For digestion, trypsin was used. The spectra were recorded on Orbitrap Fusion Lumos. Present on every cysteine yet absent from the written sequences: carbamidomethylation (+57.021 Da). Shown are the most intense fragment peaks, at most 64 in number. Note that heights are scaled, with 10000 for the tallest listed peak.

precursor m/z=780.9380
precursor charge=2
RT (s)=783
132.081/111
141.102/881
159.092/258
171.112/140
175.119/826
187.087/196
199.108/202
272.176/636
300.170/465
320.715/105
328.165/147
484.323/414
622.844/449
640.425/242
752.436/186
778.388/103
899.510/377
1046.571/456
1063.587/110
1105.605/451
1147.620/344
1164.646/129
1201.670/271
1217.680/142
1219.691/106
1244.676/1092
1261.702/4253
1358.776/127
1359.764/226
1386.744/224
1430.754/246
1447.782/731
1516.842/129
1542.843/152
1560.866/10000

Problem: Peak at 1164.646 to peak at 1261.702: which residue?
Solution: With a residue mass of 97.053, proline (P) matches the gap of 97.056.

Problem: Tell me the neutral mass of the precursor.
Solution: 1559.861 Da, obtained as 2 × (m/z − 1.00728).

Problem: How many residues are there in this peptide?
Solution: The peptide has 12 residues.

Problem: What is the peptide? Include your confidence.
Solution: LWPTFFERPLVR, secure, 99%

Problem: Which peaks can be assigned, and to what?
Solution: 175.119: y1, 484.323: y4, 640.425: y5, 1164.646: y9, 1261.702: y10, 1447.782: y11, 300.170: b2, 1386.744: b11, 752.436: y6-NH3, 899.510: y7-NH3, 1046.571: y8-NH3, 1147.620: y9-NH3, 1244.676: y10-NH3, 622.844: y10-NH3²⁺, 1430.754: y11-NH3, 272.176: a2, 1560.866: precursor, 171.112: internal PT-CO, 199.108: internal PT, 778.388: internal PTFFER, 159.092: immonium W

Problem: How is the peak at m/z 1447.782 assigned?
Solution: You are looking at y11 at m/z 1447.782, which corresponds to the last 11 residues (WPTFFERPLVR), charge 1+.